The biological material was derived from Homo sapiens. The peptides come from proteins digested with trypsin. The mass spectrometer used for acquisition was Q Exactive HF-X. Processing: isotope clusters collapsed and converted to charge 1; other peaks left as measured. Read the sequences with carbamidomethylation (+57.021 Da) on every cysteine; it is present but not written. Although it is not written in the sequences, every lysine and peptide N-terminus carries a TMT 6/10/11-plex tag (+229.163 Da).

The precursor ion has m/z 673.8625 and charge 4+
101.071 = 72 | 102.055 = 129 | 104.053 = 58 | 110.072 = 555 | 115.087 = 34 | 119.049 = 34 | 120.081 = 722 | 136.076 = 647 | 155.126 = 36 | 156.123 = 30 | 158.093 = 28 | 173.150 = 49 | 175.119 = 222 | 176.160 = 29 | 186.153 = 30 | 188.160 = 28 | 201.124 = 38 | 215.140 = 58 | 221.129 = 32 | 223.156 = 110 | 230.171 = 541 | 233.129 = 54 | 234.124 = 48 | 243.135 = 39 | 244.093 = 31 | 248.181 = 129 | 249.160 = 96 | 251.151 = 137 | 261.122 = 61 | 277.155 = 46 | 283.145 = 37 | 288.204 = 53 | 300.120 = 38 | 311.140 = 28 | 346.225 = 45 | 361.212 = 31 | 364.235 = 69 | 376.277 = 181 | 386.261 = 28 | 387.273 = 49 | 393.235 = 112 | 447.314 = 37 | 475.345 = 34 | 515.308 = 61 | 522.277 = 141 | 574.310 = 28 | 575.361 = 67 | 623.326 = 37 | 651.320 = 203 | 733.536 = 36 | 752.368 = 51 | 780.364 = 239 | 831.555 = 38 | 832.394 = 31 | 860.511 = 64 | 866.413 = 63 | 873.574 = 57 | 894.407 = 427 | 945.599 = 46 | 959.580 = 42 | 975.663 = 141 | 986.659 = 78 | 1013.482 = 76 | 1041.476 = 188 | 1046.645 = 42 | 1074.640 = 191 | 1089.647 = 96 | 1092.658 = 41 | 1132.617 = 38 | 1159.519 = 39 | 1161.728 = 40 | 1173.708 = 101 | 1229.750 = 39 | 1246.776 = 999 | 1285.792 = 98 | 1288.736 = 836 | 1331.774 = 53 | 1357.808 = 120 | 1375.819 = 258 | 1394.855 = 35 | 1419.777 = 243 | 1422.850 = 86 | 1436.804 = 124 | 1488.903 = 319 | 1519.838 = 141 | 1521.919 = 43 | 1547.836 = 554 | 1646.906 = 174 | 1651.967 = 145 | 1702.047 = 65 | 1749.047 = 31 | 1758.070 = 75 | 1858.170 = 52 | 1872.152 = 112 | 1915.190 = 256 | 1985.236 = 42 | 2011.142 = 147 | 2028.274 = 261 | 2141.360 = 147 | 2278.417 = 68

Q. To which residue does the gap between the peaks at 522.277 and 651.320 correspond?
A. Observed 129.043, residue mass 129.043, matched to glutamate (E).

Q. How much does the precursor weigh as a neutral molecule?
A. Computed: 2691.421 Da. Method: (m/z − 1.00728) × 4.

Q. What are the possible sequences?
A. {"YEEENFYLEPYLKEVIR": "99%"}

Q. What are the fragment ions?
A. 102.055: imm. E; 120.081: imm. F; 136.076: imm. Y; 158.093: y1-NH3; 175.119: y1; 230.171: intact tag; 288.204: y2; 387.273: y3; 393.235: b1; 522.277: b2; 575.361: y7²⁺; 623.326: a3; 651.320: b3; 752.368: a4; 780.364: b4; 860.511: int. PYLKE; 866.413: a5; 873.574: y5; 894.407: b5; 959.580: int. PYLKEV; 986.659: y6; 1013.482: a6; 1041.476: b6; 1229.750: y8-NH3; 1246.776: y8; 1357.808: y9-H2O; 1375.819: y9; 1488.903: y10; 1651.967: y11

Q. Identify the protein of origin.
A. Cytochrome b-c1 complex subunit 7 (UQCRB, P14927), residues 84 to 100.

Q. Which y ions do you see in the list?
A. y1, y2, y3, y5, y6, y7, y8, y9, y10 and y11.

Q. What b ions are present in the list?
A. b1, b2, b3, b4, b5 and b6.

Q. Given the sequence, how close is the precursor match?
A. The m/z should be 673.8623 in theory, so the error is +0.3 ppm.